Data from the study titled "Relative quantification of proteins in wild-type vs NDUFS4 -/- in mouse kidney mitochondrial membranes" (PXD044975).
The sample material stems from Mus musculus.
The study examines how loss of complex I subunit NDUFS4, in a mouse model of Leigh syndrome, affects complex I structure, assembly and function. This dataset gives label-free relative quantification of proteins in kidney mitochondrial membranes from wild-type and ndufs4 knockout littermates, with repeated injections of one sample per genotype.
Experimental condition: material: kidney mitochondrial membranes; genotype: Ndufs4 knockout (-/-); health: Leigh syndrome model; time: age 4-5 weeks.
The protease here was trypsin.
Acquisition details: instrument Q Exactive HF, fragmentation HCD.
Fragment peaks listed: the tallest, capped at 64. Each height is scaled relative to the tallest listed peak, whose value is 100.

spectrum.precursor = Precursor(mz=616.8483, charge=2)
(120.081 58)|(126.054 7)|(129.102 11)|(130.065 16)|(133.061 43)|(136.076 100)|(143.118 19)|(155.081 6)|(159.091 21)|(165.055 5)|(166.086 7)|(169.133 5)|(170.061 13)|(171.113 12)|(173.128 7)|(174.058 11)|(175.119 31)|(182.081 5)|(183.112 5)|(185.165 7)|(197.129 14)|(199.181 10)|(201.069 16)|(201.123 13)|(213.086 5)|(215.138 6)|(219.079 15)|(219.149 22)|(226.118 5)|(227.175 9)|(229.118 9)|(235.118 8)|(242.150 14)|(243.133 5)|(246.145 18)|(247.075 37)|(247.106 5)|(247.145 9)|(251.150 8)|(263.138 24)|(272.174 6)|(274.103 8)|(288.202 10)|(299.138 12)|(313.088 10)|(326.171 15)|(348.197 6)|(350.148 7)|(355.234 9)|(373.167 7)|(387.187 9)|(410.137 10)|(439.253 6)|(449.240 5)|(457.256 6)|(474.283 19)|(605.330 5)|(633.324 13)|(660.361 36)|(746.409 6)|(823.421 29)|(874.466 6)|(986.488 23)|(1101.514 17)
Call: FVTGDIIQIIN
Estimated confidence: 95%
Close rivals: none found
Modifications: none | Chemical formula: C57H93N13O17 | Bond coverage: 6 of 10 | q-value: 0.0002 | Source protein: 55 kDa erythrocyte membrane protein (Mpp1, P70290) | Residues: 186-196 | Species: Mus musculus | Termini: one end was not made by the enzyme | Order not shown by the fragments: F1-V2, T3-I6
Labelled peaks: immonium F at 120.081 | y1 at 133.061 | a2 at 219.149 | y2-NH3 at 229.118 | y2 at 246.145 | b2 at 247.145 | TGD internal at 274.103 | IIQ internal at 355.234 | TGDI internal at 387.187 | a6 at 605.330 | b6 at 633.324 | b7 at 746.409 | b8 at 874.466